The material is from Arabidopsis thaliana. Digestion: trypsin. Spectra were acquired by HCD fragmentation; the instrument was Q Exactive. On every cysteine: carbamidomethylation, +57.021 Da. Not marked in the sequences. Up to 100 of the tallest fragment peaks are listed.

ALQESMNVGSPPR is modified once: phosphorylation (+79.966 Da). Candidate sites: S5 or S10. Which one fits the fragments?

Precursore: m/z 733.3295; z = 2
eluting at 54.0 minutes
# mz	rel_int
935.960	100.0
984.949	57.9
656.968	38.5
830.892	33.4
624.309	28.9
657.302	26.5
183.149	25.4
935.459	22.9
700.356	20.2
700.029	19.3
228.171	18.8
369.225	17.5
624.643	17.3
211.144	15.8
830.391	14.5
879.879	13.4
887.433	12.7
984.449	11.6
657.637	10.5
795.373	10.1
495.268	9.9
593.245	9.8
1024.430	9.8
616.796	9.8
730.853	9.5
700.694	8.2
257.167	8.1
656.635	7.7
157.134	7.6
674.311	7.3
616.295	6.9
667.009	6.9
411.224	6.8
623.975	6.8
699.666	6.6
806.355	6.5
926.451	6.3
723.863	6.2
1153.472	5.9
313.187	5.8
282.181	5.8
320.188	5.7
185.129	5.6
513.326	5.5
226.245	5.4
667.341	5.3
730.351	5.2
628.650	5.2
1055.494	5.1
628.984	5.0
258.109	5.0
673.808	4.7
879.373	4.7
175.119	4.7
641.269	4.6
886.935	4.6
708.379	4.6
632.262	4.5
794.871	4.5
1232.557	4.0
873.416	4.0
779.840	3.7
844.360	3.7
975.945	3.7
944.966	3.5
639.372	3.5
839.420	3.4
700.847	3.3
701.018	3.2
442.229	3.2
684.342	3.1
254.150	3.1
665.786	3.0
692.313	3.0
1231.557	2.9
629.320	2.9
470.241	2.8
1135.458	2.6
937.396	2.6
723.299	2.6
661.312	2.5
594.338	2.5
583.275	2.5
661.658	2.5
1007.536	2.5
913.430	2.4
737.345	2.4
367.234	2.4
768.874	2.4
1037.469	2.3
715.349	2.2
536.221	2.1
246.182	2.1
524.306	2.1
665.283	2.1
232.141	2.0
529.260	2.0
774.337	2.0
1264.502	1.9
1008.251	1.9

The peptide is ALQESMNVGS[Phospho]PPR; the site is S10. The ion evidence from y5 at 593.245, y7 at 806.355 and b8 at 873.416 matches a modified S10 and not a modification on S5.

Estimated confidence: 99%
Ion assignments:
175.119  y1
369.225  y3
536.221  y4
593.245  y5
692.313  y6
806.355  y7
937.396  y8
1024.430  y9
1153.472  y10
641.269  y11 2+
185.129  b2
313.187  b3
442.229  b4
529.260  b5
873.416  b8
495.268  y5-H3PO4
594.338  y6-H3PO4
708.379  y7-H3PO4
839.420  y8-H3PO4
926.451  y9-H3PO4
1055.494  y10-H3PO4
1135.458  y10-H2O
1264.502  y11-NH3
632.262  y11-H2O 2+
157.134  a2
684.342  precursor-H3PO4 2+